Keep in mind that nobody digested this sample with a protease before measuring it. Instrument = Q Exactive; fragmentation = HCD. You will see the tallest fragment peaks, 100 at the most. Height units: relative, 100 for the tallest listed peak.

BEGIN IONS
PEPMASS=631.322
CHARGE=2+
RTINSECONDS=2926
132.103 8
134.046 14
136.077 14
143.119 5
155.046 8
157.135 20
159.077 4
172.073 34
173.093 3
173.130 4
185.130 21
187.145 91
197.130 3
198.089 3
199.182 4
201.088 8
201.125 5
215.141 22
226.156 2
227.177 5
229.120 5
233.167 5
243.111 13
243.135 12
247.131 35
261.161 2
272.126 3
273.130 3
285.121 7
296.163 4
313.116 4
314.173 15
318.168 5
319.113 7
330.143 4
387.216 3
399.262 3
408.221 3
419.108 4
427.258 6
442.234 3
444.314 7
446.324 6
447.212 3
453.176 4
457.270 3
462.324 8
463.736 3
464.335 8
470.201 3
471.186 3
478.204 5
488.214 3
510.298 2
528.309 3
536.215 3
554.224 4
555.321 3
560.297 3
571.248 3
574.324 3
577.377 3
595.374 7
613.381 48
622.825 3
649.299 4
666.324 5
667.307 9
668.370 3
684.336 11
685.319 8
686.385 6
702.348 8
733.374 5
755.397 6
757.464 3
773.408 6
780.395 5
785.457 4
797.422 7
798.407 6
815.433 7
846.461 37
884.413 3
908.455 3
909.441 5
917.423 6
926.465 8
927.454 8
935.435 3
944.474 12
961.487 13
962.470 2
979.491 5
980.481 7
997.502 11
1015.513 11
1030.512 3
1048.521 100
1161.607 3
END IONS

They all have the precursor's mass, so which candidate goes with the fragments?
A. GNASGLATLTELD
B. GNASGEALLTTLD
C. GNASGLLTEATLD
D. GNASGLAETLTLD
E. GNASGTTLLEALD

It's E: GNASGTTLLEALD. Totals of matched b and y ions: 6 for A, 6 for B, 7 for C, 6 for D and 13 for E.

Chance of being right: 99%
Annotation:
134.046 → y1 +D
247.131 → y2 +L
318.168 → y3 +A
447.212 → y4 +E
560.297 → y5 +L
172.073 → b2 +GN
243.111 → b3 +A
330.143 → b4 +S
488.214 → b6 +GT
702.348 → b8 +TL
815.433 → b9 +L
944.474 → b10 +E
1015.513 → b11 +A
229.120 → y2-H2O
155.046 → b2-NH3
313.116 → b4-NH3
470.201 → b6-H2O
471.186 → b6-NH3
571.248 → b7-H2O
684.336 → b8-H2O
685.319 → b8-NH3
797.422 → b9-H2O
798.407 → b9-NH3
926.465 → b10-H2O
927.454 → b10-NH3
997.502 → b11-H2O
296.163 → internal-LEA-H2O
314.173 → internal-LEA
427.258 → internal-LLEA
457.270 → internal-TLLE